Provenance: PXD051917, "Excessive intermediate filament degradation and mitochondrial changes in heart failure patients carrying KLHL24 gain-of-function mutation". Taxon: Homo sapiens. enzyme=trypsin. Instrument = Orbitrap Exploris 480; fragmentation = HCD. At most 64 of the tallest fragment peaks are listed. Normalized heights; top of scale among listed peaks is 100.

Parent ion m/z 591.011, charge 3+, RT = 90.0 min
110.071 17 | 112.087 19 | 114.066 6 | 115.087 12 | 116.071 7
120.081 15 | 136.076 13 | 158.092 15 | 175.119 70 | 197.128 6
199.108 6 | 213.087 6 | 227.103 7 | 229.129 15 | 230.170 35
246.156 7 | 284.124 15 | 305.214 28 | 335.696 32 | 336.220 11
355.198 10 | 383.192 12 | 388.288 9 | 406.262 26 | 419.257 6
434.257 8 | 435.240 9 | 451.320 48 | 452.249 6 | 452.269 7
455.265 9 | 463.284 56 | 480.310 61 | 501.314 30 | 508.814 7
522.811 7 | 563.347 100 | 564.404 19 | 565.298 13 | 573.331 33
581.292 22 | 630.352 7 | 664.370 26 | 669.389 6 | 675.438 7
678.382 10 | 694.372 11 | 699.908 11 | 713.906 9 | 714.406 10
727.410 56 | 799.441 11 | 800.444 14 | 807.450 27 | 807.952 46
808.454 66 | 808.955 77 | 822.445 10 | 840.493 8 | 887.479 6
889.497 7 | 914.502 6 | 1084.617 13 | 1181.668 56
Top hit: (tmtpro)-ERPPFIPEGVVAR
Match confidence: 0.99
Other candidates: none found
Modified residues: a TMTpro tag on the N-terminus; Elemental formula: C75[13C]7H132N20[15N]2O21; Monoisotopic mass: 1770.0113 Da; Intensity explained: 40%; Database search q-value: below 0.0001; Taxon: Homo sapiens; Neutral mass: 1770.011 Da
Identified fragments: 112.09 (immonium R-NH3), 120.08 (immonium F), 158.09 (y1-NH3), 175.12 (y1), 229.13 (y2-NH3), 246.16 (y2), 284.12 (int PEG), 305.21 (tag ion), 335.70 (b3-NH3(2+)), 383.19 (int PEGV), 406.26 (a1), 434.26 (b1), 455.27 (int PPFI), 501.31 (y5), 522.81 (b6(2+)), 573.33 (b2-NH3), 630.35 (y6), 664.37 (b9(2+)), 669.39 (y12(2+)), 713.91 (b10(2+)), 714.41 (b10(2+)+i), 727.41 (y7), 840.49 (y8), 914.50 (b5-NH3), 1084.62 (y10), 1181.67 (y11)